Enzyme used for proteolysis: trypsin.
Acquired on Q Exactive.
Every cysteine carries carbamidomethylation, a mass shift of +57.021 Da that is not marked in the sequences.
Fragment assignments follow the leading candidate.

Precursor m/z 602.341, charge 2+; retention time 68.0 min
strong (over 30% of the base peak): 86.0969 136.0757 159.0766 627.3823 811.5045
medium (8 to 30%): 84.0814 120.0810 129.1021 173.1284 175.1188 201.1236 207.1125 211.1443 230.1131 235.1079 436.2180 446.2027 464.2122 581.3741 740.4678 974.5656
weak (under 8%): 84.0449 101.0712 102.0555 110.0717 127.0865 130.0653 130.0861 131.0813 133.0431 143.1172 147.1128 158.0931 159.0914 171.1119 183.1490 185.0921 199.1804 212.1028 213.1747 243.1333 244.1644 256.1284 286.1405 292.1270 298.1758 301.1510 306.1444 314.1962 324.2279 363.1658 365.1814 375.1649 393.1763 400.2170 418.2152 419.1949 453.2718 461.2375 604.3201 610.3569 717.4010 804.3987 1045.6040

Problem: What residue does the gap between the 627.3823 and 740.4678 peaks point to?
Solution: A residue mass of 113.0841, that of leucine or isoleucine (L/I), matches the observed gap of 113.0855.

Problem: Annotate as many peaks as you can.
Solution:
ion	m/z
y1 +R	175.1188
y5	627.3823
y5²⁺	314.1962
y6 +I	740.4678
y7 +A	811.5045
y8 +Y	974.5656
y9 +A	1045.6040
b2 +TG	159.0766
b3 +A	230.1131
b4 +Y	393.1763
b5 +A	464.2122
y1-NH3	158.0931
y3-NH3	400.2170
y5-NH3	610.3569
b3-H2O	212.1028
b4-H2O	375.1649
b5-H2O	446.2027
a2	131.0813
a4	365.1814
a5	436.2180
int IP-CO	183.1490
int AY-CO	207.1125
int IP	211.1443
int AY	235.1079
int LE	243.1333
int GAY	292.1270
int AYA	306.1444
int IPI	324.2279
int GAYA	363.1658
int PILE	453.2718
imm E-H2O	84.0449
imm L/I	86.0969
imm E	102.0555
imm Y	136.0757

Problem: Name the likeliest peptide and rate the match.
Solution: {"TGAYAIPILER": 0.99}

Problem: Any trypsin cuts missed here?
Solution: Missed sites: 0.

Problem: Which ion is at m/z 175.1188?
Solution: The peak at m/z 175.1188 is y1: the last residue (R), charge 1+.

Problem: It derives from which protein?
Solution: RNA helicase (DPMN_150876, A0A9D4J6E5), residues 103 to 113.